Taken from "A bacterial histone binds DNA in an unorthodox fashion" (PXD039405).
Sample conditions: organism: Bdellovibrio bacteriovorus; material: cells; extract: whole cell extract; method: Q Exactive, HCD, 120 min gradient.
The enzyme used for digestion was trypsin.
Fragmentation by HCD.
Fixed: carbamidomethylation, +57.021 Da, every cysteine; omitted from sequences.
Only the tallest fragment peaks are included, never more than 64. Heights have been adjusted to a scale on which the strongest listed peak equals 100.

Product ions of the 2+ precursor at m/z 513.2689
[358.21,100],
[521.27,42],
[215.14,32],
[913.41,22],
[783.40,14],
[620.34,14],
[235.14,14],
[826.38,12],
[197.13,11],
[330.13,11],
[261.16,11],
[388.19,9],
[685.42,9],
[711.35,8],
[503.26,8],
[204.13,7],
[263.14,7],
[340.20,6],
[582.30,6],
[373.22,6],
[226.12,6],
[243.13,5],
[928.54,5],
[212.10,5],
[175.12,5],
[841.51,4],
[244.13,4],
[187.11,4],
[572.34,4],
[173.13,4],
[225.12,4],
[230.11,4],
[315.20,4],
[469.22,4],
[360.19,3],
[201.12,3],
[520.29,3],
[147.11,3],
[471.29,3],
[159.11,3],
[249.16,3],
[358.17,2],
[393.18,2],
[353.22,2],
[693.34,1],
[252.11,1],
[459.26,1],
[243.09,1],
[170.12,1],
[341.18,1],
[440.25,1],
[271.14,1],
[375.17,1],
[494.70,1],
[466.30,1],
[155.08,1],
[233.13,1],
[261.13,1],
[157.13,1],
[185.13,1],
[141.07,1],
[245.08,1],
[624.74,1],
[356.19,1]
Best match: ELYVYPGGK
Posterior probability: 0.99
Mods: none | Formula: C49H72N10O14 | Error: +0.3 ppm | Cleavages seen: 7 of 8 | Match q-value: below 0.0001 | Protein: Lysophospholipase (B9G79_03735, A0A1Z3N5J5) | Location: 248-256
Ion assignments: [(147.11, "y1+"), (155.08, "internal-PG"), (187.11, "y2-NH3+"), (204.13, "y2+"), (212.10, "internal-PGG"), (215.14, "a2+"), (225.12, "b2-H2O+"), (235.14, "internal-YV-CO"), (243.13, "b2+"), (244.13, "y3-NH3+"), (261.16, "y3+"), (263.14, "internal-YV"), (340.20, "y4-H2O+"), (341.18, "y4-NH3+"), (358.21, "y4+"), (360.19, "internal-VYP"), (375.17, "internal-YPGG"), (388.19, "b3-H2O+"), (521.27, "y5+"), (620.34, "y6+"), (783.40, "y7+")]
Probably mixed in: ISDELMYR/2 at m/z 513.75, with y1+ 175.12, b2+ 201.12, y3+ 469.22, y4+ 582.30, y5+ 711.35, y6+ 826.38, y7+ 913.41